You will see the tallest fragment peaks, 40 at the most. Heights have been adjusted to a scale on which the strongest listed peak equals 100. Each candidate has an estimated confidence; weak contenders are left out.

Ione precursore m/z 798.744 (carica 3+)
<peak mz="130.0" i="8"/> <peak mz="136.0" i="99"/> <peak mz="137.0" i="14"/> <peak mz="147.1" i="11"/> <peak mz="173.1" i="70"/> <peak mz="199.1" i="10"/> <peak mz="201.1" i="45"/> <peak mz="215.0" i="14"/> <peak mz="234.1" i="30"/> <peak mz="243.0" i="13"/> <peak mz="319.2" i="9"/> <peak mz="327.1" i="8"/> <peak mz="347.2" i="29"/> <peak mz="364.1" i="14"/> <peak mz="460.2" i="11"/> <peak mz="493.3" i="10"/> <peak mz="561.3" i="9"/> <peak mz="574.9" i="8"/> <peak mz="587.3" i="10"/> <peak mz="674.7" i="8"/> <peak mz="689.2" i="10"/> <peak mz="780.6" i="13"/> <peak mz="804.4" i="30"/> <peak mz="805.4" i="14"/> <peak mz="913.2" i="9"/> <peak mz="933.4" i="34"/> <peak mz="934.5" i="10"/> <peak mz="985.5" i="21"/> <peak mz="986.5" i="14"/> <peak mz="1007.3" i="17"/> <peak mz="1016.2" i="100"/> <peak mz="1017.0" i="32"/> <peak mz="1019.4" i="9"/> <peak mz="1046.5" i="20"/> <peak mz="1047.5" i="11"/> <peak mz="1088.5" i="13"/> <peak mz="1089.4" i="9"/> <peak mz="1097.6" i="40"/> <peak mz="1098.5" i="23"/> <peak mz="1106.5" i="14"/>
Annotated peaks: y_1-NH3+ (130.0), imm(Y) (136.0), y_1+ (147.1), a_2+ (173.1), b_2+ (201.1), y_2+ (234.1), y_3+ (347.2), b_3+ (364.1), y_4+ (460.2), y_5+ (561.3), b_11++ (674.7), y_6+ (689.2), y_7+ (804.4), y_7+ iso1 (805.4), y_8+ (933.4), y_8+ iso1 (934.5), y_17++ (1016.2), b_8+ (1019.4), y_9+ (1046.5), y_9+ iso1 (1047.5), b_9-H2O+ or y_18-H2O++ (1088.5), y_18++ (1097.6), b_9+ (1106.5)
Candidate peptides: {"SLYPDRWTSLELEDQTIISK": 0.99}
PTMs: none
Chemical formula: C107H168N26O36
Theoretical neutral mass: 2393.2115 Da
Matched intensity: 73%
Backbone bonds with an ion: 13 of 19
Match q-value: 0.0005
Protein: Plasma membrane-associated coenzyme Q6 reductase PGA3 (PGA3, Q12746)
Organism: Saccharomyces cerevisiae
Neutral mass: 2393.210 Da

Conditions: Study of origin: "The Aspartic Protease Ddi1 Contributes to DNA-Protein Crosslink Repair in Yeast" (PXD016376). The origin of the sample is Saccharomyces cerevisiae. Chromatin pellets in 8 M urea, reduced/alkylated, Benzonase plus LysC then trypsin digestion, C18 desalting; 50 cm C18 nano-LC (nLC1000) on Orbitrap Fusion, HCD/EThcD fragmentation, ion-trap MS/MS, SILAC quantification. Conditions of this sample: material: chromatin fraction. The proteins underwent trypsin digestion. Recorded with HCD fragmentation (instrument: Orbitrap Fusion). MS2 resolution: low (0.5 m/z tolerance).